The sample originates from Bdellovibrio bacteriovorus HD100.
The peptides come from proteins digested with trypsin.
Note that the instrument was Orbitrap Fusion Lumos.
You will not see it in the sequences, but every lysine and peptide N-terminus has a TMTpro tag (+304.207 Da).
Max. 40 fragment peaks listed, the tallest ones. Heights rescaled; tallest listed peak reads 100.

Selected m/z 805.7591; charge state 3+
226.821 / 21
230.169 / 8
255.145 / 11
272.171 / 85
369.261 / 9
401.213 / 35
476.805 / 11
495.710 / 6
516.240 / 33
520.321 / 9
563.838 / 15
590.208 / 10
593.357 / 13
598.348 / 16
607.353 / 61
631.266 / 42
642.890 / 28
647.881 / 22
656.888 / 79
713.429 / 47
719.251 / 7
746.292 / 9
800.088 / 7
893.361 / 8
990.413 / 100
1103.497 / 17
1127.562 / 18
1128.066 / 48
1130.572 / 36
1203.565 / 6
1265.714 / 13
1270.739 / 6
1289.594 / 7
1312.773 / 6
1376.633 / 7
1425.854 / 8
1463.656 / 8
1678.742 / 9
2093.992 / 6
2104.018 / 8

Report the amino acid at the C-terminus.
R = arginine.

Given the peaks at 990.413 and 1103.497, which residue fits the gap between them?
Difference 113.084, in line with leucine or isoleucine (L/I) (residue mass 113.084).

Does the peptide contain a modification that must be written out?
No, none to report.

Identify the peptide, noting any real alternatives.
  KSQSSSVIPFDDDEPR | firm

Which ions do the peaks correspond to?
255.145: y2-NH3
272.171: y2
369.261: b1(2+)
401.213: y3
476.805: b3(2+)
495.710: y8(2+)
516.240: y4
520.321: b4(2+)
563.838: b5(2+)
590.208: internal PFDDD
598.348: b6-H2O(2+)
607.353: b6(2+)
631.266: y5
647.881: b7-H2O(2+)
656.888: b7(2+)
713.429: b8(2+)
719.251: internal PFDDDE
746.292: y6
800.088: p-NH3(3+)
893.361: y7
990.413: y8
1103.497: y9
1289.594: y11
1312.773: b7
1376.633: y12
1425.854: b8
1463.656: y13
1678.742: y15